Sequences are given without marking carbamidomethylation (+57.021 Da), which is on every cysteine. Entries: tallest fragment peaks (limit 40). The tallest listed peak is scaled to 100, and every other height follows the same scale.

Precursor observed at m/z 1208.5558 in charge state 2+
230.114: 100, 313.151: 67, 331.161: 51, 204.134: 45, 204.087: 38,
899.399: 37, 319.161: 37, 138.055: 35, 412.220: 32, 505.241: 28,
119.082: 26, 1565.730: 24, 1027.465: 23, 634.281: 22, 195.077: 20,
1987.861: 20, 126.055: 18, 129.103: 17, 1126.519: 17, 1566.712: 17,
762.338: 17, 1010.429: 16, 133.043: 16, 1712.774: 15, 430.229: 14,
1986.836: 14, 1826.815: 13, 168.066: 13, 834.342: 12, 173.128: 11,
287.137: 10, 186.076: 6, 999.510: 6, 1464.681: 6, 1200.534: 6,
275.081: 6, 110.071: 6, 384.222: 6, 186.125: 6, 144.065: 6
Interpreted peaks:
204.134 y2 +GK
319.161 y3 +D
505.241 y4 +W
634.281 y5 +E
762.338 y6 +Q
899.399 y7 +H
1027.465 y8 +Q
1126.519 y9 +V
1464.681 y13
1565.730 y14 +T
1712.774 y15 +F
1826.815 y16 +N
230.114 b2 +TQ
331.161 b3 +T
430.229 b4 +V
129.103 y1-H2O
186.125 y2-H2O
1010.429 y8-NH3
313.151 b3-H2O
412.220 b4-H2O
834.342 b7-NH3
275.081 internal CN
110.071 imm. H
133.043 imm. C(cam)
Proposed peptide: TQTVCNFTD[-18.0106]GALVQHQEWDGK - leaning
Precursor neutral mass: 2415.097 Da

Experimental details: The sample under study is from Homo sapiens. The study evaluates tape stripping of the stratum corneum as a non-invasive way to profile the skin proteome in actinic keratosis. Tape strips from lesional and normal skin of five patients were analysed by label-free LC-MS/MS, each in two technical replicate injections. Enzyme: trypsin. Setup: Q Exactive, HCD.